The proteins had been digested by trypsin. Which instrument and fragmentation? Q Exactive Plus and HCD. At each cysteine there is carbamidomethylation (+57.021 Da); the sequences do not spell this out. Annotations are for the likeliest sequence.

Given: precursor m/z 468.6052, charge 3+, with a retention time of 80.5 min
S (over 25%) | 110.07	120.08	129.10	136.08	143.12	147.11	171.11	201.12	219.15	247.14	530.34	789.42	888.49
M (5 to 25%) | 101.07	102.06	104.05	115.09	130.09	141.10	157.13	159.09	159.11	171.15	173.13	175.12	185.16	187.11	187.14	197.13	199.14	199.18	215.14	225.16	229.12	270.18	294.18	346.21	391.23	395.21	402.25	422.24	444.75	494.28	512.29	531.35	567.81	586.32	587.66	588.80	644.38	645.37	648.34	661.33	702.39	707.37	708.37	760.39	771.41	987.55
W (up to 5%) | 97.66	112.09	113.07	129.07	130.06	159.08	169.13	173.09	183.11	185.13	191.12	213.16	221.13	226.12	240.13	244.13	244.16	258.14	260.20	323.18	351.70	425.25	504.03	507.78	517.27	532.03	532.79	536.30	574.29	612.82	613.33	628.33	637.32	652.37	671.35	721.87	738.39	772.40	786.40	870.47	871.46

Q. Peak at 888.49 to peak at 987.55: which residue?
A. The residue matching the gap of 99.06 is valine (V), residue mass 99.07.

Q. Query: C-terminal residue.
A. Lysine, symbol K.

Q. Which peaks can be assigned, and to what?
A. 147.11 = y1 | 530.34 = y4 | 645.37 = y5 | 323.18 = y5++ | 702.39 = y6 | 351.70 = y6++ | 789.42 = y7 | 395.21 = y7++ | 888.49 = y8 | 444.75 = y8++ | 987.55 = y9 | 494.28 = y9++ | 567.81 = y10++ | 171.11 = b2 | 270.18 = b3 | 129.10 = y1-H2O | 130.09 = y1-NH3 | 628.33 = y5-NH3 | 771.41 = y7-H2O | 772.40 = y7-NH3 | 870.47 = y8-H2O | 871.46 = y8-NH3 | 143.12 = a2 | 159.11 = int(VS-CO) | 171.15 = int(VV-CO) | 185.16 = int(LV-CO) | 187.11 = int(VS) | 199.14 = int(VV) | 213.16 = int(LV) | 219.15 = int(VF-CO) | 226.12 = int(VSG-H2O) | 244.13 = int(VSG) | 247.14 = int(VF) | 346.21 = int(VFV) | 112.09 = imm(R-NH3) | 120.08 = imm(F)

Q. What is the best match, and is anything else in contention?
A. GLVFVVSGDNLRK (prob. 99%)

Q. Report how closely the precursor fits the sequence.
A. The theoretical value, m/z 468.6050, yields a relative error of +0.4 ppm.